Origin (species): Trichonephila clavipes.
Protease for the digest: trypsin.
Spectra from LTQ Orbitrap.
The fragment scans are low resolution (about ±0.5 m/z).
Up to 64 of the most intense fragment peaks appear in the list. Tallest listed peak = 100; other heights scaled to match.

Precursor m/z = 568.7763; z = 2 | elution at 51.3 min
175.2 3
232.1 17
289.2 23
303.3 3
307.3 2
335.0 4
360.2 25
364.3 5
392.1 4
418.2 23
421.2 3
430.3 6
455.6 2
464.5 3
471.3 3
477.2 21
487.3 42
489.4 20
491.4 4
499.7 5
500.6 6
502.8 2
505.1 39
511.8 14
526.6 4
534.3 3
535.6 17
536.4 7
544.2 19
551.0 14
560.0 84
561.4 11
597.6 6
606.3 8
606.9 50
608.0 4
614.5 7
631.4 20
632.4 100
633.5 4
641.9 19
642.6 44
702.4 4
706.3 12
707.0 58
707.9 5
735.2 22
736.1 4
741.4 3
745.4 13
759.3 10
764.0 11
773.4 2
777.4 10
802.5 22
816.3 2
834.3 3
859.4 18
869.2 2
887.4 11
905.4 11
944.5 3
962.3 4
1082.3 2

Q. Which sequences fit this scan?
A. GGYGGLGSQGAGR
Chance of being right: 99%
Also possible: nothing close

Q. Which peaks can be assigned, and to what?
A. 175.2 = y1+, 232.1 = y2+, 303.3 = y3+, 307.3 = a4+, 335.0 = b4+, 360.2 = y4+, 392.1 = b5+, 430.3 = y10++, 471.3 = y5-NH3+, 477.2 = a6+, 487.3 = b6-H2O+, 505.1 = b6+, 511.8 = y11++, 534.3 = a7+, 544.2 = b7-H2O+, 560.0 = prec-H2O++, 614.5 = y7-H2O+, 631.4 = b8-H2O+, 632.4 = y7+, 633.5 = y7+ isotope, 745.4 = y8+, 759.3 = b9-H2O+, 777.4 = b9+, 802.5 = y9+, 816.3 = b10-H2O+, 834.3 = b10+, 859.4 = y10+, 887.4 = b11-H2O+, 905.4 = b11+, 944.5 = b12-H2O+

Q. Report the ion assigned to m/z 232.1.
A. Identity of m/z 232.1: y2+ - the last 2 residues (GR), charge 1+.